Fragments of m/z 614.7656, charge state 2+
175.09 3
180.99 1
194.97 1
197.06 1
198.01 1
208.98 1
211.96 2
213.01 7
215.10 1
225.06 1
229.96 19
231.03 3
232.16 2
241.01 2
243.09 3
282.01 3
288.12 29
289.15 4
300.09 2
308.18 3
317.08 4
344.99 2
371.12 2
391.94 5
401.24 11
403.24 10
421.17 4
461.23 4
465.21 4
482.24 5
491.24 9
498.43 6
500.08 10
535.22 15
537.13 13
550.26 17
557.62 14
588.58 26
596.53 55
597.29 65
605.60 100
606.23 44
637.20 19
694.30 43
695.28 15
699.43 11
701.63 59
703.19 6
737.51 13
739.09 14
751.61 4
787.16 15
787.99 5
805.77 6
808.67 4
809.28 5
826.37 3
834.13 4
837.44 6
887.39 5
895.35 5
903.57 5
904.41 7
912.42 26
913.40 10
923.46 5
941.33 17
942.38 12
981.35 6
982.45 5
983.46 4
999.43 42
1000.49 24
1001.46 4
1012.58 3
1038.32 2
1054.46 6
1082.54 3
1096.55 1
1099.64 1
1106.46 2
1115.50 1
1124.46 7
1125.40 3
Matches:
1. NDSW[Dioxidation]GSFDLR (highly likely, 90%)
Modifications: dioxidation on W4
Precursor mass error: +0.8 ppm
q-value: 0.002
Protein match: FMR1-interacting protein NUFIP2 (NUFIP2, Q7Z417)
Residues: 650-659
Neutral mass: 1227.517 Da
Peak identities: y1 175.09 | y2 288.12 | y3 403.24 | y4 550.26 | y5 637.20 | y6 694.30 | y7 912.42 | y8 999.43 | y8^2+ 500.08 | y9^2+ 557.62 | b2 229.96 | b3 317.08 | b4 535.22 | b7 826.37 | b8 941.33 | b9 1054.46 | y7-17 895.35 | y8-18 981.35 | y8-18^2+ 491.24 | b2-18 211.96 | b2-17 213.01 | b3-17 300.09 | b7-17 809.28 | prec-18^2+ 605.60 | y6 13C 695.28 | y7 13C 913.40 | b8 13C 942.38 | y8 13C 1000.49

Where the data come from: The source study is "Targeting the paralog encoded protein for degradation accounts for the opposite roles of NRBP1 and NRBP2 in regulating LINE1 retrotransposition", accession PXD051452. Source species: Homo sapiens. CHAPS lysis, anti-NRBP1/2 or IgG immunoprecipitation on Protein G Dynabeads, 4–12% Bis-Tris gel, in-gel trypsin digestion; nanoLC C18 on LTQ Orbitrap XL (TOP5) or Orbitrap Elite (TOP25), data-dependent acquisition. The sample: strain: MCF-7; material: cells; extract: immunoprecipitate, in-gel trypsin digest. Digested with trypsin. Low-resolution MS/MS; allow 0.5 m/z on fragment masses.